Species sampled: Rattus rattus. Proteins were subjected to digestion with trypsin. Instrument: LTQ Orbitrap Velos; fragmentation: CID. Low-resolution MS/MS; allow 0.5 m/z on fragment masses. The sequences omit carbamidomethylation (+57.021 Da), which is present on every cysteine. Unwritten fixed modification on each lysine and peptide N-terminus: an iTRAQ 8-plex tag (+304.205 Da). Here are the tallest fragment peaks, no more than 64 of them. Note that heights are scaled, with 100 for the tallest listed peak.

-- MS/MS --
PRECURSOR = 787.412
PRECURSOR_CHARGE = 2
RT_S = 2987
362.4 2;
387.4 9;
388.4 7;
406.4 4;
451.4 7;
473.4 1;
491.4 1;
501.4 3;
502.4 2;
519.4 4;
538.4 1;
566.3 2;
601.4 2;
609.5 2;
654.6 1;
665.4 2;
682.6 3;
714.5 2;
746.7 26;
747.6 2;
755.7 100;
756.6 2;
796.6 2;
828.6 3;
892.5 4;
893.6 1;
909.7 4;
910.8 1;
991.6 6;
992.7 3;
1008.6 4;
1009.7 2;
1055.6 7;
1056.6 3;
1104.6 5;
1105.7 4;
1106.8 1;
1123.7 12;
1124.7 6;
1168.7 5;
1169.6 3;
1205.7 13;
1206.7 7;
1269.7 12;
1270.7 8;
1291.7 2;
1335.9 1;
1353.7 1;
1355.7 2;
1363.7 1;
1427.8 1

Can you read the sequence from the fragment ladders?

The neutral mass of the precursor (m/z 787.412, 2+) is 1572.809 Da.

y fragments, read from the C-terminus, starting with one water and one proton (19.018):
y(n) 451.4: +432.4 = maybe K(+304.21)
y(n) 566.3: +114.9 = D
y(n) 892.5: +326.2 = maybe Y + Y
y(n) 1055.6: +163.1 = Y
y(n) 1168.7: +113.1 = L/I
Delta mass, final y ion to intact peptide (MH+): 405.1 = T with the terminal +304.21

b ions: N-terminus first, starting mass one proton (1.007):
b1 406.4: +405.4 = T with the terminal +304.21
b2 519.4: +113.0 = L/I
b3 682.6: +163.2 = Y
b4 796.6: +114.0 = N
b5 909.7: +113.1 = L/I
b6 1008.6: +98.9 = V
b7 1123.7: +115.1 = D
Remaining mass between the last b ion and MH+ - H2O: 432.1 = maybe K(+304.21)

Together the steps give TLYNLVD[432.4 Da], with each open stretch written as its mass. Read L as L or I.

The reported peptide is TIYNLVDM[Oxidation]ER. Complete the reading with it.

432.4 Da is M[Oxidation]ER, whose residues add up to 432.179.
The peptide's calculated mass is 1572.812 Da.

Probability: 0.99
Assigned peaks: [(451.4, "y3"), (566.3, "y4"), (892.5, "y7"), (1055.6, "y8"), (1168.7, "y9"), (406.4, "b1"), (519.4, "b2"), (682.6, "b3"), (796.6, "b4"), (909.7, "b5"), (1008.6, "b6"), (1123.7, "b7"), (501.4, "b2-H2O"), (991.6, "b6-NH3"), (491.4, "a2"), (893.6, "y7 13C"), (910.8, "b5 13C"), (992.7, "b6-NH3 13C"), (1009.7, "b6 13C"), (1056.6, "y8 13C"), (1124.7, "b7 13C"), (1169.6, "y9 13C")]